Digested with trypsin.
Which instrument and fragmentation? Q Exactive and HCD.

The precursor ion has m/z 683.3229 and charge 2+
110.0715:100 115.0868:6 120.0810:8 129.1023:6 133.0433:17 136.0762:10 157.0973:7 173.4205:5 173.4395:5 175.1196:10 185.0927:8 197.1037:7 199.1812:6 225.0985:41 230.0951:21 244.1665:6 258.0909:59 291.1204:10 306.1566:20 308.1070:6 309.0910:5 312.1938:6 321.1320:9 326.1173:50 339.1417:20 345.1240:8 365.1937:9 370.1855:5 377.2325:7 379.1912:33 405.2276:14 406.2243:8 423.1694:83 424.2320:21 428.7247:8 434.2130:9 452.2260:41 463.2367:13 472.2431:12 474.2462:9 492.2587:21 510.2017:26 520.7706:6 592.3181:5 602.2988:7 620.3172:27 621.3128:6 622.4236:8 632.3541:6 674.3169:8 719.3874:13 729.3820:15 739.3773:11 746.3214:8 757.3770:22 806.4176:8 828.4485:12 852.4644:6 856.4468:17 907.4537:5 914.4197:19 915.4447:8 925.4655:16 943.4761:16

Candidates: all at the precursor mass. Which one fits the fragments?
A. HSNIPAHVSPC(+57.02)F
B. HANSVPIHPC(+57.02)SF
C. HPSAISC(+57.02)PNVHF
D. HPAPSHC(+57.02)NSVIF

A, HSNIPAHVSPC(+57.02)F. Ion types: b and y; matched: 16 for A, 4 for B, 0 for C and 1 for D.

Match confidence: very high, 99%
Peak identities: imm(H) = 110.0715 | imm(F) = 120.0810 | imm(C(cam)) = 133.0433 | internal-SP-CO = 157.0973 | internal-SP = 185.0927 | a2 = 197.1037 | b2 = 225.0985 | internal-PC(+57.02)-CO = 230.0951 | internal-PC(+57.02) = 258.0909 | internal-PAH = 306.1566 | y2-H2O = 308.1070 | b3-H2O = 321.1320 | y2 = 326.1173 | b3 = 339.1417 | internal-SPC(+57.02) = 345.1240 | b7-H2O^2 = 370.1855 | b7^2 = 379.1912 | internal-PAHV = 405.2276 | y3 = 423.1694 | a4 = 424.2320 | b8^2 = 428.7247 | b4-H2O = 434.2130 | b4 = 452.2260 | b9-H2O^2 = 463.2367 | b9^2 = 472.2431 | internal-PAHVS = 492.2587 | y4 = 510.2017 | b10^2 = 520.7706 | a6 = 592.3181 | b6-H2O = 602.2988 | b6 = 620.3172 | precursor-H2O^2 = 674.3169 | a7 = 729.3820 | y6 = 746.3214 | b7 = 757.3770 | a8 = 828.4485 | b8 = 856.4468 | y8 = 914.4197 | b9-H2O = 925.4655 | b9 = 943.4761